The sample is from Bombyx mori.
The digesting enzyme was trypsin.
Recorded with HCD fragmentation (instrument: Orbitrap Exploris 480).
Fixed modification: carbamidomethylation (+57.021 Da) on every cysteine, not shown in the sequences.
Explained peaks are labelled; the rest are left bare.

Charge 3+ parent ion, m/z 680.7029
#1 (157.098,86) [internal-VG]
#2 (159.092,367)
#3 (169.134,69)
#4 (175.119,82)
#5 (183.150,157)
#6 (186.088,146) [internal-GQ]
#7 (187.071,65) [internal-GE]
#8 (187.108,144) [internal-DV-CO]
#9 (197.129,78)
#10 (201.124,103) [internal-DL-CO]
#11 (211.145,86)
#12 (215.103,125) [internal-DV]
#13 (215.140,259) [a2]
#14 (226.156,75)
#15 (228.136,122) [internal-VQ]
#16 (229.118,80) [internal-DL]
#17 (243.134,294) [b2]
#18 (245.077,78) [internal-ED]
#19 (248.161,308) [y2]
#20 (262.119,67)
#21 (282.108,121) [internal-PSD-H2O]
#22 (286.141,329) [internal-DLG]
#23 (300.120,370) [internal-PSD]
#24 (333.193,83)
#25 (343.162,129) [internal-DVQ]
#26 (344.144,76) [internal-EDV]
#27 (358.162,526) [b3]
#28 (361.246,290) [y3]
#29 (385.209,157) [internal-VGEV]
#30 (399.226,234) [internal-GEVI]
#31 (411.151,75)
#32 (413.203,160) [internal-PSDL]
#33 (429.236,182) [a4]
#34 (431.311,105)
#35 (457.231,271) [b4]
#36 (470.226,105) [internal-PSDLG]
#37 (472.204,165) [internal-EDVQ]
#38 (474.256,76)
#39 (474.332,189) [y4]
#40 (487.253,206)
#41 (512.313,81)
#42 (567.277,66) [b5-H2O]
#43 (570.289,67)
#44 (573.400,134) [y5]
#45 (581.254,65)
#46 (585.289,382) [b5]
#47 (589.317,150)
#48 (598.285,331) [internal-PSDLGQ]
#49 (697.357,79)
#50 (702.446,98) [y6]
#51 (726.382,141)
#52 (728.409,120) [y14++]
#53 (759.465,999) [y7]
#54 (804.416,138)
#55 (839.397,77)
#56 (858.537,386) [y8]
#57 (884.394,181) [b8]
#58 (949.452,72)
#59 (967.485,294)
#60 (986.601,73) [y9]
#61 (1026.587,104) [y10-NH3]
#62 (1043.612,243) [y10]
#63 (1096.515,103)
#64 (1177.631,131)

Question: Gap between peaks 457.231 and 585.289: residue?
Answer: The distance between the peaks is 128.058, which fits the residue mass of glutamine (Q), 128.059.

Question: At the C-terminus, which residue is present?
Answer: K, lysine.

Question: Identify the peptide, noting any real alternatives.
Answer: IEDVQPSDLGQVGEVIITK
Confidence: 99%

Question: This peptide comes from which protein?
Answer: Heat shock protein 60 (101741707, A0A8R2AFV9), residues 332 to 350.

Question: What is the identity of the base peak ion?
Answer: m/z 759.465 corresponds to y7, i.e. the last 7 residues (GEVIITK), charge 1+.